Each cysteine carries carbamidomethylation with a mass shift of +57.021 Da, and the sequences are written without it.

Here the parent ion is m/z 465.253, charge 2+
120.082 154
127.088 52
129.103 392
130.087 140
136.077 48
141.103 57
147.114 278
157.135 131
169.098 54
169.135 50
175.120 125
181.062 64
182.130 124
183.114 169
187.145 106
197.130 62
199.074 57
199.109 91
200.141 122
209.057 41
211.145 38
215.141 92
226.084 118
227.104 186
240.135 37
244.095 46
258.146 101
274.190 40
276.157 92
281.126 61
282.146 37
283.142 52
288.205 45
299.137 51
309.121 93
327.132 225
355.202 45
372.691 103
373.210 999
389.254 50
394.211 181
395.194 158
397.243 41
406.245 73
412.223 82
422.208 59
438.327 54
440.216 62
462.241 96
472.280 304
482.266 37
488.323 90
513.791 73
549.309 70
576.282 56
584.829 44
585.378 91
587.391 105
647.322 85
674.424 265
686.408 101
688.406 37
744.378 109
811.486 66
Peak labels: 147.114 -> y(1) +K | 276.157 -> y(2) +E | 373.210 -> y(3) +P | 472.280 -> y(4) +V | 686.408 -> y(6) +TL | 244.095 -> b(2) +EN | 129.103 -> y(1)-H2O | 130.087 -> y(1)-NH3 | 258.146 -> y(2)-H2O | 355.202 -> y(3)-H2O | 226.084 -> b(2)-H2O | 327.132 -> b(3)-H2O | 440.216 -> b(4)-H2O
Best candidate: ENTLVPEK (confidence 99%)
Formula: C40H68N10O15
Matched intensity: 40%
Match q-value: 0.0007
Neutral mass: 928.491 Da
Residues the ladder does not order: E1-N2, T3-L4

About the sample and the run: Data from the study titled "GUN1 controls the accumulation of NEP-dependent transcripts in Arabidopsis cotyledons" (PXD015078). The sample is from Arabidopsis thaliana. Sample details: strain: Col-0; genotype: wild type; material: seedlings (cotyledons); treatment: lincomycin; time: 6 days after sowing; extract: soluble protein fraction. The proteins underwent trypsin digestion. Instrument used: Q Exactive.